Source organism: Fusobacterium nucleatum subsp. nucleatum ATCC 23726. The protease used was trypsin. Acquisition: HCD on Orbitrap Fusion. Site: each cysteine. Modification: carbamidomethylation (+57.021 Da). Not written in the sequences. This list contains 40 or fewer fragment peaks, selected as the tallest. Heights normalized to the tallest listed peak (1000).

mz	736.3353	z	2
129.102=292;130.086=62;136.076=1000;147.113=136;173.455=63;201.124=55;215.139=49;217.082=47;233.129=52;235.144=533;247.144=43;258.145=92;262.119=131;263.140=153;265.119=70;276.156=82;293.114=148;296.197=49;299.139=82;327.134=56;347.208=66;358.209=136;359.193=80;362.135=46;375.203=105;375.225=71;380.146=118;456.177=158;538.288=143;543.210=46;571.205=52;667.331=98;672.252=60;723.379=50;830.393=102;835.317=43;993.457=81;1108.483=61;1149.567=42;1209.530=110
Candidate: VYTDYYEYVEK (99%)
Mass error: +0.4 ppm; Matched intensity: 79%; Bonds covered: 9 of 10; Source protein: Tex-like protein N-terminal domain protein (HMPREF0397_1448, D5RE13); Location: 203-213; Protein's organism: Fusobacterium nucleatum; Measured neutral mass: 1470.656 Da
Marked peaks:
129.102: y1-H2O
130.086: y1-NH3
136.076: Y immonium
147.113: y1
217.082: internal TD
235.144: a2
258.145: y2-H2O
263.140: b2
265.119: internal YT
276.156: y2
293.114: internal YE
299.139: internal YY-CO
327.134: internal YY
362.135: internal YTD-H2O
375.225: y3
380.146: internal YTD
456.177: internal YYE
538.288: y4
543.210: internal YTDY
571.205: internal DYYE
667.331: y5
830.393: y6
993.457: y7
1108.483: y8
1209.530: y9